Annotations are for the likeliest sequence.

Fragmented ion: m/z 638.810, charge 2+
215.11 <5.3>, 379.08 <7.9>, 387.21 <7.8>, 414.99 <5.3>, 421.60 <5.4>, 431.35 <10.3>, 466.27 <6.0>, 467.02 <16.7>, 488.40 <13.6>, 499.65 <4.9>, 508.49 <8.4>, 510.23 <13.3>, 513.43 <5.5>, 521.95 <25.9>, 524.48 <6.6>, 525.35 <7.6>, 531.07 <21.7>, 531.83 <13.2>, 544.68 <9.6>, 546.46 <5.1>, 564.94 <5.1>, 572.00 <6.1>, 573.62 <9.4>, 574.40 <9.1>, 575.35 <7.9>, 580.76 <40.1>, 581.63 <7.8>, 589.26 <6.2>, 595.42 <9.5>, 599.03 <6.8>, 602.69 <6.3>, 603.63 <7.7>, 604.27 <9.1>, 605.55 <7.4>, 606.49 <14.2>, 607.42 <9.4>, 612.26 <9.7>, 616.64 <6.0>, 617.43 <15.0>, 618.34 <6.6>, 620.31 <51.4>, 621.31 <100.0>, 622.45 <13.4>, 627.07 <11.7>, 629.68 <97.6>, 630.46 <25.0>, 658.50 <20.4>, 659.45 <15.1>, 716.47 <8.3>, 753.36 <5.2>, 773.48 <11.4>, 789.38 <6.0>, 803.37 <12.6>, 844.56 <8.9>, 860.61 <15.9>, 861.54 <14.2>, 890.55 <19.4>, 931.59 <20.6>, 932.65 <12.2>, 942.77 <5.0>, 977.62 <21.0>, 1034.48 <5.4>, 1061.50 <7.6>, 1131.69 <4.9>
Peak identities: b5 387.21; y4 488.40; y5 617.43; y5+i 618.34; p-18^2 629.68; y6 716.47; b9 789.38; y7 803.37; y8 890.55; y9 977.62
Interpretation: GGGQSSSVENLNK
Reliability: 90%
Also possible: EESASRENLNK (10%)
Another sequence also explains some of the peaks.
Chemical formula: C50H85N17O22; Calculated mass: 1275.6055 Da; Intensity explained: 23%; Bonds covered: 6 of 12; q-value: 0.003; Precursor neutral mass: 1275.605 Da; Order taken from the database: G1-Q4, N10-K13

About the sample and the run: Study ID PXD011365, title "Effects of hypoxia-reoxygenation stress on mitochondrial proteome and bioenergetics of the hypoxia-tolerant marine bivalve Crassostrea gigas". The specimen is from Magallana gigas. The sample: material: gill mitochondria. Enzyme used for proteolysis: trypsin. Dissociation method: CID. The fragment scans are low resolution (about ±0.5 m/z).